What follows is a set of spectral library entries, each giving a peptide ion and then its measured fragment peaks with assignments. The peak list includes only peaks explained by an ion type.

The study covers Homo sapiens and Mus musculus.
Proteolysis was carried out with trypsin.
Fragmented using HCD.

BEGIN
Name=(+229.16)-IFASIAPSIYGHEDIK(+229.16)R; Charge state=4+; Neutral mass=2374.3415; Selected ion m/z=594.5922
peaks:
648.390 [100] (b4)
772.924 [89] (y11²⁺ 13C)
772.422 [79] (y11²⁺)
623.840 [51] (y8²⁺)
723.898 [46] (y10²⁺)
630.378 [34] (b4-H2O)
761.477 [32] (b5)
230.170 [30] (whole tag)
561.359 [28] (b3)
542.307 [26] (y7²⁺)
832.507 [25] (b6)
343.254 [21] (b1)
680.382 [19] (y9²⁺)
490.321 [17] (b2)
743.462 [17] (b5-H2O)
110.071 [16] (imm(H))
185.091 [16] (internal PS)
175.118 [12] (y1)
315.260 [11] (a1)
760.476 [11] (y4)
733.482 [8] (a5)
807.945 [8] (y12²⁺)
715.397 [8] (y10-H2O²⁺ 13C)
157.096 [7] (internal PS-CO)
763.919 [7] (y11-NH3²⁺)
714.894 [7] (y10-H2O²⁺)
323.235 [7] (y3²⁺)
136.075 [6] (imm(Y))
513.804 [5] (y6²⁺)
120.080 [5] (imm(F))
END
Estimated confidence: 0.99

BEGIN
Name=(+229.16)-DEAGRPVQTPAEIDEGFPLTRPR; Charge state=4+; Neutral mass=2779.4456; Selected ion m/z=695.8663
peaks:
741.378 [100] (b12²⁺ 13C)
855.434 [100] (b14²⁺ 13C)
740.878 [62] (b12²⁺)
370.231 [57] (y6²⁺)
536.796 [52] (y9²⁺)
120.080 [50] (imm(F))
854.933 [49] (b14²⁺)
739.452 [43] (y6)
722.427 [39] (y6-NH3)
472.276 [26] (y8²⁺)
676.859 [25] (b11²⁺ 13C)
919.954 [25] (b15²⁺ 13C)
592.314 [23] (b9²⁺)
676.359 [21] (b11²⁺)
947.964 [20] (b16²⁺)
379.702 [19] (b5²⁺)
175.118 [18] (y1)
272.171 [18] (y2)
797.923 [16] (b13²⁺ 13C)
512.286 [16] (y4-NH3)
361.718 [15] (y6-NH3²⁺)
230.169 [15] (whole tag)
345.196 [13] (b1)
298.139 [12] (internal PAE)
919.455 [12] (b15²⁺)
474.238 [12] (b2)
797.422 [12] (b13²⁺)
625.375 [11] (y5-NH3)
799.414 [11] (y14²⁺)
527.791 [10] (y9-H2O²⁺)
446.237 [9] (a2)
545.275 [8] (b3)
END
Estimated confidence: 0.99

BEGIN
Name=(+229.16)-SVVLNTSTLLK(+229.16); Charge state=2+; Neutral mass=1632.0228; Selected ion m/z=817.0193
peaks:
230.170 [100] (whole tag)
376.275 [69] (y1)
515.339 [68] (b3)
416.270 [67] (b2)
317.202 [37] (b1)
628.421 [30] (b4)
1005.613 [24] (y7)
489.360 [23] (y2)
742.463 [19] (b5)
1144.681 [19] (b9)
388.275 [18] (a2)
808.509 [16] (prec-NH3²⁺)
487.344 [16] (a3)
703.491 [13] (y4)
891.570 [13] (y6)
790.522 [13] (y5)
1013.574 [12] (b8-H2O)
602.445 [11] (y3)
930.545 [11] (b7)
398.261 [7] (b2-H2O)
END
Estimated confidence: 0.99

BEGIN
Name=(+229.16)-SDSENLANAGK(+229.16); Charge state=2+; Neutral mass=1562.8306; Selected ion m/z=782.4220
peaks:
230.170 [100] (whole tag)
432.229 [44] (b2)
762.346 [35] (b5)
689.416 [31] (y5)
433.298 [29] (y2)
875.429 [28] (b6)
618.377 [26] (y4)
773.911 [22] (prec-NH3²⁺)
376.276 [19] (y1)
504.334 [17] (y3)
648.304 [17] (b4)
1060.506 [17] (b8)
946.467 [16] (b7)
601.351 [15] (y4-NH3)
620.311 [12] (a4)
916.544 [11] (y7)
317.203 [11] (b1)
519.263 [11] (b3)
1131.552 [10] (b9)
847.433 [10] (a6)
773.415 [9] (prec-H2O²⁺)
487.310 [8] (y3-NH3)
734.354 [7] (a5)
672.389 [6] (y5-NH3)
802.498 [6] (y6)
289.208 [6] (a1)
1045.573 [5] (y8)
END
Estimated confidence: 0.99

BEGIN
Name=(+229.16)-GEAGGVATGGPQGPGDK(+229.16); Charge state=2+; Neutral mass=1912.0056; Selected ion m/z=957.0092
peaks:
376.275 [100] (y1)
230.169 [82] (whole tag)
702.396 [56] (y5)
645.376 [43] (y4)
601.312 [41] (b5)
700.381 [38] (b6)
986.503 [37] (b10)
771.416 [35] (b7)
672.388 [30] (a6)
416.233 [27] (b2)
872.463 [23] (b8)
1213.641 [20] (y11)
927.499 [18] (y7)
929.484 [18] (b9)
1041.554 [18] (y9)
984.523 [17] (y8)
1211.606 [16] (b12)
388.238 [16] (a2)
487.271 [16] (b3)
1183.620 [13] (a12)
287.191 [13] (b1)
1142.595 [13] (y10)
1537.731 [13] (b16)
947.992 [12] (prec-H2O²⁺)
544.295 [11] (b4)
459.276 [10] (a3)
1268.630 [9] (b13)
1369.705 [6] (y13)
END
Estimated confidence: 0.99

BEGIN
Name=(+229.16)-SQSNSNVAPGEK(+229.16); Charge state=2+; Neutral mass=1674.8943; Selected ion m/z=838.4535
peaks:
659.392 [100] (y4)
230.170 [58] (whole tag)
1017.514 [40] (b8)
946.478 [39] (b7)
847.409 [37] (b6)
376.276 [31] (y1)
730.428 [29] (y5)
317.202 [13] (b1)
829.941 [13] (prec-NH3²⁺)
445.261 [10] (b2)
646.339 [9] (b4)
733.369 [9] (b5)
829.450 [8] (prec-H2O²⁺)
532.291 [8] (b3)
1000.494 [6] (b8-NH3)
417.266 [5] (a2)
819.415 [5] (a6)
505.317 [5] (y2)
1231.641 [5] (y10)
289.207 [5] (a1)
562.336 [4] (y3)
618.339 [4] (a4)
1030.564 [4] (y8)
641.388 [4] (y4-H2O)
1300.624 [4] (b11)
504.290 [3] (a3)
END
Estimated confidence: 0.99